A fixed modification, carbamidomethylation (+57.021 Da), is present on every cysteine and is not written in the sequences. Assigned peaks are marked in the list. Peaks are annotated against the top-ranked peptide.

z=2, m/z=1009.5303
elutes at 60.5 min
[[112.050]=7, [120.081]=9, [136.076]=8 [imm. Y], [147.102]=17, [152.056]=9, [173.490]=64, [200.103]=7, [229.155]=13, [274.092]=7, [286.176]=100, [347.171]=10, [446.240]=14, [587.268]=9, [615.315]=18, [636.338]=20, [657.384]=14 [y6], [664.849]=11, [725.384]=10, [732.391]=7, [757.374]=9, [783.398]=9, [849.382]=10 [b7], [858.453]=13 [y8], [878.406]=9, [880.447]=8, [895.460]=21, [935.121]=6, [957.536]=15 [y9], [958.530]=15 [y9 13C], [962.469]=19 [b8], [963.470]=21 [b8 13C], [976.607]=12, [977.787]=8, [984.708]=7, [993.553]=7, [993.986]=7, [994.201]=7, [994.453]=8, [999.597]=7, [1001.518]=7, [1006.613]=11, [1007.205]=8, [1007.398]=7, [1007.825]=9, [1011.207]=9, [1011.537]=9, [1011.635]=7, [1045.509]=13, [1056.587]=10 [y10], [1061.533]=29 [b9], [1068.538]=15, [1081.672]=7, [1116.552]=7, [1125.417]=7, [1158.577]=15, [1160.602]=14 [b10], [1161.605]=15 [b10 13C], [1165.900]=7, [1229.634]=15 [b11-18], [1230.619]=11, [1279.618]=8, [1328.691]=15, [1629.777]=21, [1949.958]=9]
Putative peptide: YSPDCIIIVVSNPVDILT, probability 90%
PTMs: only the fixed ones
Molecular formula: C91H148N20O29S
Calculated monoisotopic mass: 2017.0442 Da
Matched intensity: 23%
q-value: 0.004
From protein: L-lactate dehydrogenase B chain (LDHB, P07195)
Residues: 128-145
Precursor neutral mass: 2017.046 Da
Stretches of unproven order: Y1-I7, S11-N12, P13-T18

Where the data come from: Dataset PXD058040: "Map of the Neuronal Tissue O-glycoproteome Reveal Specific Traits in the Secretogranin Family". The sample analysed here came from Homo sapiens. Sample conditions: strain: SH-SY5Y; material: conditioned culture medium (secretome); genotype: wild type; medium: serum-free RPMI. The digestion used trypsin. Setup: Orbitrap Fusion, HCD.